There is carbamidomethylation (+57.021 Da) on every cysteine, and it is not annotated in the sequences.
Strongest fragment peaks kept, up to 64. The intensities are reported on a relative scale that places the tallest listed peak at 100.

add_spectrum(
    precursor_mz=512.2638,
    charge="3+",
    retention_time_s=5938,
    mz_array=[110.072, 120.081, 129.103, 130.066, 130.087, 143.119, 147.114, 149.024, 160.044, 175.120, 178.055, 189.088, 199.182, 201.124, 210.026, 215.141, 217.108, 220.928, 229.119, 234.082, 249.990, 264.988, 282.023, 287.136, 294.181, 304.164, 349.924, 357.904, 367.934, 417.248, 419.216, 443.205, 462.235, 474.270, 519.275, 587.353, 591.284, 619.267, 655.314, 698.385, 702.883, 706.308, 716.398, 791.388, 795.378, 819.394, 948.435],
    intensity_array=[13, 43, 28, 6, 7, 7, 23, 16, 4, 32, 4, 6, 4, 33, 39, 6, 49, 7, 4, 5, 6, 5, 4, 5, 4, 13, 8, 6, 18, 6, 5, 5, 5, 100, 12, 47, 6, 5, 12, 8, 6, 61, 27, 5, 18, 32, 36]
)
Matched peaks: 474.270 (y4) | 706.308 (b6) | 587.353 (y5) | 120.081 (Imm-F) | 948.435 (b8) | 201.124 (internal-DI-CO) | 175.120 (y1) | 819.394 (b7) | 716.398 (y6) | 304.164 (y2) | 698.385 (y6-H2O) | 417.248 (y3) | 591.284 (b5) | 462.235 (b4) | 287.136 (y2-NH3) | 294.181 (y5++) | 229.119 (internal-DI)
Candidate: KGEFEDIEIGIER
Match probability: 0.99
PTMs: none
Molecular formula: C67H107N17O24
Calculated mass: 1533.7675 Da
Precursor mass error: +1.4 ppm
Share of listed intensity explained: 58%
Backbone bonds with an ion: 9 of 12
Order not shown by the fragments: K1-F4

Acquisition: Digestion protease: trypsin. Instrument = Q Exactive.